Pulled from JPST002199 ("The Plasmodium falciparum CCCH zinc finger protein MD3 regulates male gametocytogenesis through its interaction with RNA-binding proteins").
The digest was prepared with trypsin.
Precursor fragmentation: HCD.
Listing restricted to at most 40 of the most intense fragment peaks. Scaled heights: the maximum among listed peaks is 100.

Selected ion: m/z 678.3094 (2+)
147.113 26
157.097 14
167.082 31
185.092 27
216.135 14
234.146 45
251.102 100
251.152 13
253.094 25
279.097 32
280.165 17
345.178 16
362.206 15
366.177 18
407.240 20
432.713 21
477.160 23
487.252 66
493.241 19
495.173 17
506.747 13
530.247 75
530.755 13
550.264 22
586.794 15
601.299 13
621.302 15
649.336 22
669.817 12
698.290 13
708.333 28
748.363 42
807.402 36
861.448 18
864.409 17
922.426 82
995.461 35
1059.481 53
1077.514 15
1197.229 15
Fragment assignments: 147.113 is y1 +K; 487.252 is y4 +PNE; 601.299 is y5 +N; 748.363 is y6 +F; 861.448 is y7 +I; 1077.514 is y9 +DT; 279.097 is b2 +DY; 495.173 is b4 +DT; 530.755 is y9-NH3²⁺; 477.160 is b4-H2O; 251.102 is a2; 362.206 is internal TIF
Suggested sequence: DYDTIFNPNEK
ID confidence: confident, 99%
Molecular formula: C60H86N14O22
Calculated monoisotopic mass: 1354.6041 Da
Precursor mass error: +0.1 ppm
Intensity explained: 34%
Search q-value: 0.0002
Order taken from the database: D1-Y2, D3-T4, P8-E10